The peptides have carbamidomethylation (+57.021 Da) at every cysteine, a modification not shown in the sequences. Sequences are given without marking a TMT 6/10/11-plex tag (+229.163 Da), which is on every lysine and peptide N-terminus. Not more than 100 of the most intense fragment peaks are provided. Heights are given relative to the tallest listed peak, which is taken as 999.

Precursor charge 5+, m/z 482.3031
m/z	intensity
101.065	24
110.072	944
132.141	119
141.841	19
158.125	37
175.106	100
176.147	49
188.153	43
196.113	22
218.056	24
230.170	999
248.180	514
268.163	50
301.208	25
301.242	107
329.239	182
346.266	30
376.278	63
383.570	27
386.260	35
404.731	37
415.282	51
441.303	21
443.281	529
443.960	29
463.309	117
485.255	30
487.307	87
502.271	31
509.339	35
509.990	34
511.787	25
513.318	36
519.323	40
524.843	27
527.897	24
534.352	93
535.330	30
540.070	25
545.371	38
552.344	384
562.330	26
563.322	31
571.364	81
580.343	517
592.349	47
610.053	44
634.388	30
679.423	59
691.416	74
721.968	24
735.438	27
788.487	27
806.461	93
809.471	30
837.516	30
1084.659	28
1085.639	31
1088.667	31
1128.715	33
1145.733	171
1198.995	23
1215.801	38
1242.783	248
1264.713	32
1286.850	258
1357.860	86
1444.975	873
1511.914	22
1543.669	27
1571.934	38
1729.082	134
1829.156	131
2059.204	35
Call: VNHVEKPPKVESK
Confidence: 0.99
Modified residues: only the fixed ones; Elemental formula: C98[13C]16H191N23[15N]4O28; Calculated mass: 2406.4770 Da; Precursor mass error: +0.9 ppm; Intensity explained: 57%; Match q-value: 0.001; From protein: Microtubule-associated protein 1B (MAP1B, P46821); Residues: 571-583; Taxon: Homo sapiens; Observed mass: 2406.479 Da; Order not fixed by the main ion series: none
Assignments:
376.278  y(1)
463.309  y(2)
592.349  y(3)
691.416  y(4)
524.843  y(5)^2
1145.733  y(6)
1242.783  y(7)
1729.082  y(9)
610.053  y(10)^3
329.239  b(1)
443.281  b(2)
580.343  b(3)
404.731  b(5)^2
1128.715  y(6)-17
562.330  b(3)-18
563.322  b(3)-17
301.242  a(1)
415.282  a(2)
552.344  a(3)
487.307  internal EK
110.072  Imm-H
230.170  cleaved tag

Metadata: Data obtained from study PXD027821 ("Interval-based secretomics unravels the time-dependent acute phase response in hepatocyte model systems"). The sample was obtained from Homo sapiens. The study measures time-resolved protein secretion of the hepatocyte cell lines HepG2 and HepaRG after acute-phase stimulation with IL1b or IL6, using short serum-free collection windows over several days. It also tests ADAM and matrix metalloprotease inhibitors, such as TAPI-0, for their effect on cell surface shedding. Samples were multiplexed with TMT labels. Conditions of this sample: material: secretome (cell culture supernatant). Digestion: trypsin. Note that the instrument was Q Exactive.